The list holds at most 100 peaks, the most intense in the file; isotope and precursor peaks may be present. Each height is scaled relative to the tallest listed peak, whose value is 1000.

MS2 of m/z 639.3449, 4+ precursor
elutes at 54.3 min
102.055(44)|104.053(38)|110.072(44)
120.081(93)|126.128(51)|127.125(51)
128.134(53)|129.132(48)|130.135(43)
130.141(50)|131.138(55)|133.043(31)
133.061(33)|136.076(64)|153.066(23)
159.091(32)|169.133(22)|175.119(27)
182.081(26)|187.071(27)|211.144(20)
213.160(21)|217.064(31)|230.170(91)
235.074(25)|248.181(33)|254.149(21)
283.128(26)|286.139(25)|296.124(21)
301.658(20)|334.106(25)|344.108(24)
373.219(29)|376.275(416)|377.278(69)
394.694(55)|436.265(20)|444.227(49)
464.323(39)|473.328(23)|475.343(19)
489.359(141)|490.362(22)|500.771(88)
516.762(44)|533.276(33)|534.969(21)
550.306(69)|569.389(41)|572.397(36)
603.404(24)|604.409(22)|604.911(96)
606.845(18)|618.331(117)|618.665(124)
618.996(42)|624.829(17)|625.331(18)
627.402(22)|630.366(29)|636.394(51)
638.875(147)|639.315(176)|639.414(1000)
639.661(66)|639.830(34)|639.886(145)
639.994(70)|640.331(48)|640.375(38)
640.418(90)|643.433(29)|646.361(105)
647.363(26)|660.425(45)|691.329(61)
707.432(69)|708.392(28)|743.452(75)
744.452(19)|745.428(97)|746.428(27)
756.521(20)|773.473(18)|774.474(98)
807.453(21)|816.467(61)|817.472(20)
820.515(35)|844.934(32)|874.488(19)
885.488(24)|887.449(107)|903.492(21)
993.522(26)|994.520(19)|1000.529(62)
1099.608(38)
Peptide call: [TMT6plex]-STDLVASM[Oxidation]IVDALGEM[Oxidation]GNIK[TMT6plex]
Assignment confidence: 99%
Modifications: a TMT 6/10/11-plex tag on the N-terminus, oxidation on M8, oxidation on M16 and a TMT 6/10/11-plex tag on K20
Mass error: +2.7 ppm
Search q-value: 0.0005
Protein: HEAT repeat domain-containing protein (DQK91_12870, A0A6P1ZFV3)
Order not fixed by the main ion series: S1-D3, M8-L13, G14-E15
Peak labels: E immonium 102.06; M immonium 104.05; reporter ion 126.13; reporter ion 127.13; reporter ion 128.13; reporter ion 129.13; reporter ion 130.14; reporter ion 130.14; reporter ion 131.14; whole tag 230.17; int VDA 286.14; int GEM[Oxidation] 334.11; y(1) 376.28; y(1) iso1 377.28; y(2) 489.36; y(2) iso1 490.36; b(3) 533.28; y(3) 603.40; b(4) 646.36; b(4) iso1 647.36; y(4) 660.43; b(5) 745.43; b(5) iso1 746.43; y(5) 807.45; b(6) 816.47; b(6) iso1 817.47; b(7)-H2O 885.49; b(7) 903.49; y(7) 993.52; y(7) iso1 994.52

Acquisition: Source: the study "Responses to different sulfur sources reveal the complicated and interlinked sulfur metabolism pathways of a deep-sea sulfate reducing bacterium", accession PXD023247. Species: Oceanidesulfovibrio marinus. Experimental condition: run type: fraction series; strain: CS1; material: cells. Digest: trypsin. The spectra come from Q Exactive Plus, and fragmentation was by HCD.